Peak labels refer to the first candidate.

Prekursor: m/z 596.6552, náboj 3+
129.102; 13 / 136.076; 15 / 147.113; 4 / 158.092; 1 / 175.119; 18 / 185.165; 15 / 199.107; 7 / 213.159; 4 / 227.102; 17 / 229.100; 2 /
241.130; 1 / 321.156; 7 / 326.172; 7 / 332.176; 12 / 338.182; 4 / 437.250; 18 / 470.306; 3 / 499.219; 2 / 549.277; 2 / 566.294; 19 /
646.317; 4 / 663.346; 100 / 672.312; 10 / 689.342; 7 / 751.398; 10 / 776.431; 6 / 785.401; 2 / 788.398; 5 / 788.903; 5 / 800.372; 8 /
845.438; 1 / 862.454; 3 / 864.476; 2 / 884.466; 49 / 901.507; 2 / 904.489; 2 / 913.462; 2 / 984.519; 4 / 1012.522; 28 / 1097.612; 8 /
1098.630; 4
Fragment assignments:
  175.119 y1 +R
  338.182 y2 +Y
  437.250 y3 +V
  566.294 y4 +E
  663.346 y5 +P
  332.176 y5^2
  776.431 y6 +L
  904.489 y7 +Q
  788.398 y13^2
  213.159 b2 +VL
  470.306 b4 +TR
  884.466 b8
  1012.522 b9 +Q
  158.092 y1-17
  321.156 y2-17
  646.317 y5-17
  185.165 a2
  199.107 int(PE-28)
  227.102 int(PE)
  229.100 int(PM)
  326.172 int(PEV)
  136.076 imm. Y
  788.903 y13^2+i
Proposed peptide: VLTRPMADQLPEVYR (99%)
Modified residues: none; Theoretical neutral mass: 1786.9400 Da; Cleavages seen: 9 of 14

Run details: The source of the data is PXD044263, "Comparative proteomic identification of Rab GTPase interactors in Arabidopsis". This one is from Arabidopsis thaliana. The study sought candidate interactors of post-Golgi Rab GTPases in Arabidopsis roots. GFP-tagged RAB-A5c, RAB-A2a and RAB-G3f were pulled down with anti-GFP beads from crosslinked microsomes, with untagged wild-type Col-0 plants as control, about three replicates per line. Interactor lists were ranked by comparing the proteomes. Sample details: strain: Col-0; material: roots; treatment: naphthyl acetic acid; dose: 5 µM; time: 3 days after treatment (17 days growth); medium: 0.3x Murashige and Skoog, 1% sucrose, liquid; extract: anti-GFP co-immunoprecipitation of crosslinked microsomes. Proteolysis was carried out with trypsin. Mass spectrometer used: Q Exactive.